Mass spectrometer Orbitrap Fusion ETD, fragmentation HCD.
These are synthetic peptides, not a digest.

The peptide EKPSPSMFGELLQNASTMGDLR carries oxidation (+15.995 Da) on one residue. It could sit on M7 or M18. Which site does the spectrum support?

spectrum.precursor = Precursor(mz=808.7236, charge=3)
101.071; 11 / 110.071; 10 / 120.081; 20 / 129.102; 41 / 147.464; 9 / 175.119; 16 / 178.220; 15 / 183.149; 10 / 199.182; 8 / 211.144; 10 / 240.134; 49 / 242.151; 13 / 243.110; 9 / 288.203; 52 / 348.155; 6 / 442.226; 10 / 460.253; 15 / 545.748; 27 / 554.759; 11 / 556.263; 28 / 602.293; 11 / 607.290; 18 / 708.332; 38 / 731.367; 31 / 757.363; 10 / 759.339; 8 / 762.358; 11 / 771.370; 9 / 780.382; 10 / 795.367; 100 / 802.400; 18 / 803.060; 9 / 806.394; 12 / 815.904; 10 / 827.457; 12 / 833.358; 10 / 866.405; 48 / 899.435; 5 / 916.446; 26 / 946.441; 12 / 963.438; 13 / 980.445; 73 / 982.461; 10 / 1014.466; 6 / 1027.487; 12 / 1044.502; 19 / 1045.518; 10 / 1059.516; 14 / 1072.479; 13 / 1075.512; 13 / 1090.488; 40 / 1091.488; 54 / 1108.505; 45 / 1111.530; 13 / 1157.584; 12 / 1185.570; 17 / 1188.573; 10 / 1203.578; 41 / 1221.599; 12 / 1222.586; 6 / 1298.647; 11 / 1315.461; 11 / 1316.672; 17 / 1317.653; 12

The ions y7 at 795.367, y8 at 866.405 and y9 at 980.445 fit M18 and not M7. Answer: M18 (EKPSPSMFGELLQNASTM(ox)GDLR).

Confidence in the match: high
Fragment matches:
y1 175.12
y2 288.20
y4 460.25
y5 607.29
y6 708.33
y7 795.37
y8 866.41
y9 980.45
y10 1108.51
y10++ 554.76
y11 1221.60
b4 442.23
b7 757.36
b10 1090.49
b10++ 545.75
b11 1203.58
b11++ 602.29
b12 1316.67
y7-CH4SO 731.37
y8-CH4SO 802.40
y9-CH4SO 916.45
y9-NH3 963.44
y10-CH4SO 1044.50
y10-NH3 1091.49
y11-CH4SO 1157.58
y12-NH3 1317.65
y20-NH3++ 1075.51
b2-H2O 240.13
b10-H2O 1072.48
b11-H2O 1185.57
b12-H2O 1298.65
b14-NH3++ 771.37
b15-H2O++ 806.39
p-NH3+++ 803.06
int(LQ) 242.15
int(QN) 243.11
Imm-Q 101.07
Imm-F 120.08
y10-CH4SO M+1 1045.52
y11 M+1 1222.59